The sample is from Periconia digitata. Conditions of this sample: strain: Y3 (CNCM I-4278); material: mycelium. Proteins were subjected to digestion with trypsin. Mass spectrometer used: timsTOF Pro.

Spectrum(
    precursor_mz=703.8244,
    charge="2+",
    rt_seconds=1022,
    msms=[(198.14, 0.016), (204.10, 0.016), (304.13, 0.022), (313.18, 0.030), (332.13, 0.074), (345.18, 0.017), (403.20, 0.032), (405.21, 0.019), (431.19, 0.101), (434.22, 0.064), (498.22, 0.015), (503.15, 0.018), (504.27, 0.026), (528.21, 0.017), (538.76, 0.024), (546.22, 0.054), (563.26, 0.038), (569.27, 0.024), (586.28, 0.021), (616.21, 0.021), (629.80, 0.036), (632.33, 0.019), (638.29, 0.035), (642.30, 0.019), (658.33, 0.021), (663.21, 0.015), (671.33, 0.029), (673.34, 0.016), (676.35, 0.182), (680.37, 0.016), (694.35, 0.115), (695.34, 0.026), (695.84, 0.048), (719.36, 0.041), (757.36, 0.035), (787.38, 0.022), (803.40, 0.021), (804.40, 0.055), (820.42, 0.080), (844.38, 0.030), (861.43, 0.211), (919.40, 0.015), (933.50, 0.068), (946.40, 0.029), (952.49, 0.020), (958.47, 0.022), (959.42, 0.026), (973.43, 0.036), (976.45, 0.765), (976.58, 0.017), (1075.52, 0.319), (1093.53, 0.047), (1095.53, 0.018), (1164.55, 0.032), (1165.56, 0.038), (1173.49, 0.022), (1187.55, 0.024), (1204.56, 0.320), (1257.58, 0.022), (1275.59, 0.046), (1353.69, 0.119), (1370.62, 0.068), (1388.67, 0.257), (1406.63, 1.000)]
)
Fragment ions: 434.22 y4; 563.26 y5 +E; 676.35 y6 +L; 804.40 y7 +Q; 861.43 y8 +G; 976.45 y9 +D; 1075.52 y10 +V; 1204.56 y11 +E; 1275.59 y12 +A; 638.29 y12++; 332.13 b3 +MAE; 431.19 b4 +V; 546.22 b5 +D; 844.38 b8 +GQL; 973.43 b9 +E; 1173.49 b11 +AE; 345.18 y3-H2O; 658.33 y6-H2O; 787.38 y7-NH3; 959.42 y9-NH3; 1187.55 y11-NH3; 1257.58 y12-H2O; 629.80 y12-NH3++; 528.21 b5-H2O; 304.13 a3; 403.20 a4; 1406.63 precursor
Proposed sequence: MAEVDGQLEAESK
P(correct): 99%
Elemental formula: C57H95N15O24S
Precursor mass error: -3.7 ppm
Bond coverage: 10 of 12
Source protein: Protein AF-9 homolog (YAF9, A0A9W4U8N6)
Protein positions: 232-244
Organism: Periconia digitata
Measured neutral mass: 1405.634 Da
Order taken from the database: A10-E11, S12-K13